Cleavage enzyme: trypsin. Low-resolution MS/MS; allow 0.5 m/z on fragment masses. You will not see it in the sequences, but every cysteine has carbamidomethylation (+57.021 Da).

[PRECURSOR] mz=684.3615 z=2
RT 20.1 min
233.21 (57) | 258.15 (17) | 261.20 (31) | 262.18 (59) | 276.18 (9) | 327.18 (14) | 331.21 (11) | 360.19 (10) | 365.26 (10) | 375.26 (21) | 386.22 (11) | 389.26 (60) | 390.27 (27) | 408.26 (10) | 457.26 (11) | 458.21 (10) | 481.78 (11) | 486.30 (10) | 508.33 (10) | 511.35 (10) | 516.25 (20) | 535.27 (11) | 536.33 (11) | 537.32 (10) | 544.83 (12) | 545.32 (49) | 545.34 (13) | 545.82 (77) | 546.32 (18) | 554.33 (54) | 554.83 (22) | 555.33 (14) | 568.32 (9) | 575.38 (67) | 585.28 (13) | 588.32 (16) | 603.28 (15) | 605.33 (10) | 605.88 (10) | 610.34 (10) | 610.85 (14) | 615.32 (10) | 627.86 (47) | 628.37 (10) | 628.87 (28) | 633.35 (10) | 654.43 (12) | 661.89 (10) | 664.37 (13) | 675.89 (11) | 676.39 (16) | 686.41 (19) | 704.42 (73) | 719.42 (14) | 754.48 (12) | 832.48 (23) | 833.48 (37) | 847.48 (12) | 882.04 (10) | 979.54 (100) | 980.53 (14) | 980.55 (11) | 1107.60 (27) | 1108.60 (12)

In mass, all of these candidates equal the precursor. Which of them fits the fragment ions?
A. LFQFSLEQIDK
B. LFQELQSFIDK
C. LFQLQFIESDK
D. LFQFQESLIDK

Choose D, LFQFQESLIDK. Series b and y, matched ions: 10 for A, 8 for B, 7 for C and 13 for D.

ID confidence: firm, 99%
What each peak is: 233.21 is a2; 261.20 is b2; 262.18 is y2; 375.26 is y3; 389.26 is b3; 508.33 is a4; 536.33 is b4; 554.33 is y9(2+); 575.38 is y5; 627.86 is y10(2+); 664.37 is b5; 686.41 is y6-18; 704.42 is y6; 832.48 is y7; 979.54 is y8; 980.53 is y8 iso1; 1107.60 is y9; 1108.60 is y9 iso1